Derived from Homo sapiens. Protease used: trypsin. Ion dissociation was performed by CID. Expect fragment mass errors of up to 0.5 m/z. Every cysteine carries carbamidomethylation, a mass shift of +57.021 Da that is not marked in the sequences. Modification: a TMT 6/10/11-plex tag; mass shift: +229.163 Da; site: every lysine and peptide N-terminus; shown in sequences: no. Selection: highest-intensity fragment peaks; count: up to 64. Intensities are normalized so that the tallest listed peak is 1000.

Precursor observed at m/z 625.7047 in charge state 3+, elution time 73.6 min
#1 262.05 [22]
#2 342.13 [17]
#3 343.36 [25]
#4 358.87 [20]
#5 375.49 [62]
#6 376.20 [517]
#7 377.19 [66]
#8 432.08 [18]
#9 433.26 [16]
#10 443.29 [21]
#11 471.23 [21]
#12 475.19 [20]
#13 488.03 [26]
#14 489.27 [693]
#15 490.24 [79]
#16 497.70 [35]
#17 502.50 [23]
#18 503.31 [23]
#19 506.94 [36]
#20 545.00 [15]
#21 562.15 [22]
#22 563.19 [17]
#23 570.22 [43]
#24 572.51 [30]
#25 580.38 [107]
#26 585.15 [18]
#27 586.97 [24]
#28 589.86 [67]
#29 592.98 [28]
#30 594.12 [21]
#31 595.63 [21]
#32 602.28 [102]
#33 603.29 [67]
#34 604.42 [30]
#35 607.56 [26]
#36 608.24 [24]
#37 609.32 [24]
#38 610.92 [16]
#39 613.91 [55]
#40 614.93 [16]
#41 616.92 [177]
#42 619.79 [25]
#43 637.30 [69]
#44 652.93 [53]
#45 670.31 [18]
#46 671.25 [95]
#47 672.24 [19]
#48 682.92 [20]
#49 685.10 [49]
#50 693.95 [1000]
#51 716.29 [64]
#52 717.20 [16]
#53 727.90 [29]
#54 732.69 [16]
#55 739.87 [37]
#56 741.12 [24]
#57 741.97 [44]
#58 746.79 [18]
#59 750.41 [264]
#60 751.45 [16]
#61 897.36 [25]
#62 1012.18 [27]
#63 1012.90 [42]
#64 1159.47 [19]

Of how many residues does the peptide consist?
Its length is 12 residues.

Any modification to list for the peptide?
No.

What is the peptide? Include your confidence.
IVQTPEDFNLLK
Reliability: 99%

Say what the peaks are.
376.20 -> y1, 377.19 -> y1 isotope, 471.23 -> y2-H2O, 489.27 -> y2, 490.24 -> y2 isotope, 570.22 -> b3, 580.38 -> b8 2+, 602.28 -> y3, 637.30 -> b9 2+, 671.25 -> b4, 672.24 -> b4 isotope, 693.95 -> b10 2+, 716.29 -> y4, 717.20 -> y4 isotope, 750.41 -> b11 2+ or b5-H2O, 897.36 -> b6, 1159.47 -> b8

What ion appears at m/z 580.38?
Assignment for m/z 580.38: b8 2+, i.e. the first 8 residues (IVQTPEDF), charge 2+.

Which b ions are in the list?
b3, b4, b6, b8, b9 and b10.

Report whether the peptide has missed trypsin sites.
Missed sites: 0.

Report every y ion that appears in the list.
y1, y2, y3 and y4.